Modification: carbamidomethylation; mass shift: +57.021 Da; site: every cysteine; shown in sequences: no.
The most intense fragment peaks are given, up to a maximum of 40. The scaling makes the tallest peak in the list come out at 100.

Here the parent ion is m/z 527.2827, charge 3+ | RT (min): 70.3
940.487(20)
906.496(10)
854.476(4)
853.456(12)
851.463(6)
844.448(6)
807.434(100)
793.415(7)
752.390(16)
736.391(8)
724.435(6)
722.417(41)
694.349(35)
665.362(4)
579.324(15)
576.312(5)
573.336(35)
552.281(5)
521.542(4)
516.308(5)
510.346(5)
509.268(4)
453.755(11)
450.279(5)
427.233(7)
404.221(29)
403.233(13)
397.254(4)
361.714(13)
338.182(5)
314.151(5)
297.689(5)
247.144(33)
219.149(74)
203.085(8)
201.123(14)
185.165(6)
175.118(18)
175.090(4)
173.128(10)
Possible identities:
  TKEVIDTGYGILDR	90%
Formula: C69H114N18O24
Mass error: +0.6 ppm
Explained intensity: 20%
Bonds covered: 6 of 13
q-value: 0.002
Neutral mass: 1578.826 Da
Stretches of unproven order: T1-T7, L12-D13
Ion assignments: y1+ = 175.118, y3+ = 403.233, y4+ = 516.308, y5+ = 573.336, b13-H2O++ = 694.349, y6+ = 736.391, y7+ = 793.415, b8+ = 844.448
Probable co-eluting peptide: ISMPDLHLK, charge 2, m/z 527.29; its peaks: b2+ = 201.123, y3+ = 397.254, y6+ = 722.417, y7+ = 853.456, y8+ = 940.487

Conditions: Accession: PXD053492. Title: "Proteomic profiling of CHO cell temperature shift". The sample originates from Cricetulus griseus. The sample: strain: CHO-K1 (monoclonal antibody producing); material: cells; medium: SFM-II; treatment: 37 °C (no shift). Protease for the digest: trypsin. The peptide ions were fragmented by HCD; the mass spectrometer was Orbitrap Eclipse.